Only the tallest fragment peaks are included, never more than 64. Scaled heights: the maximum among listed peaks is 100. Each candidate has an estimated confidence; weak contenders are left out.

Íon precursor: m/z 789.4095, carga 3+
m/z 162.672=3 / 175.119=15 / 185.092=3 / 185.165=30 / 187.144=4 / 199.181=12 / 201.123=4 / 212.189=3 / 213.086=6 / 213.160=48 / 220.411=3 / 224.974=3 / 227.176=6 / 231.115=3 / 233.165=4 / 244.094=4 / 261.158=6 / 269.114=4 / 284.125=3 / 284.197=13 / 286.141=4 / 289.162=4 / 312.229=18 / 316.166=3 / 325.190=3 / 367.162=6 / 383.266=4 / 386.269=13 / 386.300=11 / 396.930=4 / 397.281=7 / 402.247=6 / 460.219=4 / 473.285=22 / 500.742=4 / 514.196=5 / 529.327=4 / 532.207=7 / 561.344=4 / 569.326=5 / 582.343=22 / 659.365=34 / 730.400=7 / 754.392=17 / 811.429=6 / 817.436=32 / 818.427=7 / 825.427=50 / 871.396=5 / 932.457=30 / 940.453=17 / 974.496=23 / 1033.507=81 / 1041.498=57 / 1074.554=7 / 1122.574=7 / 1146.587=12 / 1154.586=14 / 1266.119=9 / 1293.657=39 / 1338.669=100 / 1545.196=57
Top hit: ILQDVAGNYVFITDSAWALNR
Confidence: almost certain, 99%
Theoretical neutral mass: 2365.2066 Da
Share of listed intensity explained: 36%
From protein: Peptide chain release factor 3 (prfC, A0A0B7GX67)
Residues: 495-515
Measured neutral mass: 2365.207 Da
Order not fixed by the main ion series: Q3-V5, A6-N8
Assignments:
m/z 162.672=3 = n/a / 175.119=15 = y1 / 185.092=3 = n/a / 185.165=30 = n/a / 187.144=4 = n/a / 199.181=12 = a2 / 201.123=4 = n/a / 212.189=3 = n/a / 213.086=6 = n/a / 213.160=48 = n/a / 220.411=3 = n/a / 224.974=3 = n/a / 227.176=6 = b2 / 231.115=3 = n/a / 233.165=4 = n/a / 244.094=4 = n/a / 261.158=6 = n/a / 269.114=4 = n/a / 284.125=3 = n/a / 284.197=13 = n/a / 286.141=4 = DVA internal / 289.162=4 = y2 / 312.229=18 = n/a / 316.166=3 = n/a / 325.190=3 = n/a / 367.162=6 = n/a / 383.266=4 = n/a / 386.269=13 = n/a / 386.300=11 = n/a / 396.930=4 = n/a / 397.281=7 = n/a / 402.247=6 = y3 / 460.219=4 = n/a / 473.285=22 = y4 / 500.742=4 = n/a / 514.196=5 = n/a / 529.327=4 = n/a / 532.207=7 = n/a / 561.344=4 = n/a / 569.326=5 = b5 / 582.343=22 = n/a / 659.365=34 = y5 / 730.400=7 = y6 / 754.392=17 = n/a / 811.429=6 = b8 / 817.436=32 = y7 / 818.427=7 = n/a / 825.427=50 = n/a / 871.396=5 = n/a / 932.457=30 = y8 / 940.453=17 = n/a / 974.496=23 = b9 / 1033.507=81 = y9 / 1041.498=57 = n/a / 1074.554=7 = n/a / 1122.574=7 = n/a / 1146.587=12 = y10 / 1154.586=14 = n/a / 1266.119=9 = n/a / 1293.657=39 = y11 / 1338.669=100 = n/a / 1545.196=57 = n/a

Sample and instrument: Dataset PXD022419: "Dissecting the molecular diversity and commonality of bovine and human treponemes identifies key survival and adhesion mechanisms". The protease used was trypsin. Measured on Q Exactive.